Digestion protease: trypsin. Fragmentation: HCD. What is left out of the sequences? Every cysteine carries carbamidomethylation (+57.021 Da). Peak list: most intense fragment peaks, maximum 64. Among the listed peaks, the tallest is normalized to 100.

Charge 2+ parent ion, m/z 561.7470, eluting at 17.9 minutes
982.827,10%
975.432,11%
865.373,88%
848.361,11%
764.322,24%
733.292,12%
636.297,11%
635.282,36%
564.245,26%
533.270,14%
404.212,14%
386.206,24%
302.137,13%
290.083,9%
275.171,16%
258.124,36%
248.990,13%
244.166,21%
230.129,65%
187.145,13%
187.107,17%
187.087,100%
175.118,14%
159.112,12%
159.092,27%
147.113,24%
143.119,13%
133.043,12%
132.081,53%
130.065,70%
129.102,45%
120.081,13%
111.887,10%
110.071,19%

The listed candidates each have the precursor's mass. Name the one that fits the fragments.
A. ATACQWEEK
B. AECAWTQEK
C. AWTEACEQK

Answer C: AWTEACEQK. Count of matched b and y ions: 1 for A, 2 for B and 8 for C.

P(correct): 99%
Ions assigned: y1+ = 147.11, y2+ = 275.17, y3+ = 404.21, y4+ = 564.25, y5+ = 635.28, y6+ = 764.32, y7+ = 865.37, b2+ = 258.12, y1-H2O+ = 129.10, y3-H2O+ = 386.21, a2+ = 230.13, internal-CE = 290.08, internal-TEA = 302.14, C(cam) immonium = 133.04, W immonium = 159.09